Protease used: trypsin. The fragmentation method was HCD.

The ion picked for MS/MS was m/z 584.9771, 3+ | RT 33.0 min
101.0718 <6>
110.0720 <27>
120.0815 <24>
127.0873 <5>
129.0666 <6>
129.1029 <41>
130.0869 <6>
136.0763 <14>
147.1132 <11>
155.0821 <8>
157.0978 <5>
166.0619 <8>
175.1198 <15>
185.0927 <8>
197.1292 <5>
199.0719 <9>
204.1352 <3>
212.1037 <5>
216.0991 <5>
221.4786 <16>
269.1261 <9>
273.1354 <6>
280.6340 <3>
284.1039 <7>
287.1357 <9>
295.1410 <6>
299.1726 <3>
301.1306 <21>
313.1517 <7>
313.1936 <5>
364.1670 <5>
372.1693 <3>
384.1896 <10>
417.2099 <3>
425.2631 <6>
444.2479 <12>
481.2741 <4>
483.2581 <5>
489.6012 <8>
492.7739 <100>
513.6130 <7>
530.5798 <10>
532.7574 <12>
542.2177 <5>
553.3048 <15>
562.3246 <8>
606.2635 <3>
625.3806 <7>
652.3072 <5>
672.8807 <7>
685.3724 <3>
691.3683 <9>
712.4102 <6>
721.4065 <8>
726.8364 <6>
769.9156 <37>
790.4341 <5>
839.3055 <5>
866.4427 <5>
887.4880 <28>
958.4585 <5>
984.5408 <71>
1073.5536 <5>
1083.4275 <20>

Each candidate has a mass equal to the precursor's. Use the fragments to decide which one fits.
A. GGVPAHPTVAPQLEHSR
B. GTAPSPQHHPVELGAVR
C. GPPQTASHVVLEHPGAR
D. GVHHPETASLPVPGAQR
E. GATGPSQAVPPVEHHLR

E, which is GATGPSQAVPPVEHHLR.

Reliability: 0.99
Annotation:
175.12  y1
425.26  y3
562.32  y4
691.37  y5
790.43  y6
887.49  y7
444.25  y7^2
984.54  y8
492.77  y8^2
685.37  y12^2
129.07  b2
287.14  b4
384.19  b5
866.44  b10
212.10  b3-H2O
269.13  b4-H2O
652.31  b8-H2O
101.07  a2
127.09  int. GP-CO
155.08  int. GP
157.10  int. PS-CO
185.09  int. PS
197.13  int. VP
216.10  int. SQ
295.14  int. PSQ-H2O
299.17  int. QAV
313.15  int. PSQ
483.26  int. PSQAV
110.07  immonium H
Probable second peptide in the scan: YHAAVKPFGC(cam)EEC(cam)GK (3+), giving y1 147.11, y2 204.14, b2 301.13, y3 364.17, b3 372.17, y7 839.31, y9 1083.43